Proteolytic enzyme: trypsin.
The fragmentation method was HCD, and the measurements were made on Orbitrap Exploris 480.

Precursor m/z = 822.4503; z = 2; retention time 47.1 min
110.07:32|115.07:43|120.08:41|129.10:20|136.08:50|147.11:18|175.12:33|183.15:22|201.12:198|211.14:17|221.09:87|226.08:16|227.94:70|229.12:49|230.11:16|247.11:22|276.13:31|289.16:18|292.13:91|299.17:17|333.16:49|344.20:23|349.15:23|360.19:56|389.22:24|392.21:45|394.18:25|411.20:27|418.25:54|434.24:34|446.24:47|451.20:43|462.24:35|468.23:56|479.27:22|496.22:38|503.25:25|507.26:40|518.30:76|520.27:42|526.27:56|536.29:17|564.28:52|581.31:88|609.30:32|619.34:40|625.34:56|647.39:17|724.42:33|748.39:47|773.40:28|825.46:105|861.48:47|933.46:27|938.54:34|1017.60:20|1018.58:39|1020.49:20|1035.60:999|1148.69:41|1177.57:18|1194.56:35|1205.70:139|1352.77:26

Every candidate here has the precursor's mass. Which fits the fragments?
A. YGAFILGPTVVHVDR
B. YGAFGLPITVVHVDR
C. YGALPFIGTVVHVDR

Option B. Count the b and y ions that match: 10 for A, 16 for B and 9 for C.

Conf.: 99%
Assigned peaks: y9 at 1035.60, internal TV at 201.12, y11 at 1205.70, y7 at 825.46, b3 at 292.13, a6 at 581.31, b2 at 221.09, y9^2+ at 518.30, y5 at 625.34, a5 at 468.23, y4 at 526.27, Imm-Y at 136.08, internal GAFG at 333.16, Imm-F at 120.08, y10 at 1148.69, b12-18^2+ at 619.34, y9-17 at 1018.58, b5 at 496.22, y8 at 938.54, y6 at 724.42, y1 at 175.12, b6 at 609.30, Imm-H at 110.07, internal GAF at 276.13, y12 at 1352.77, y3 at 389.22, internal LP-28 at 183.15, internal PITVVH at 647.39, internal LP at 211.14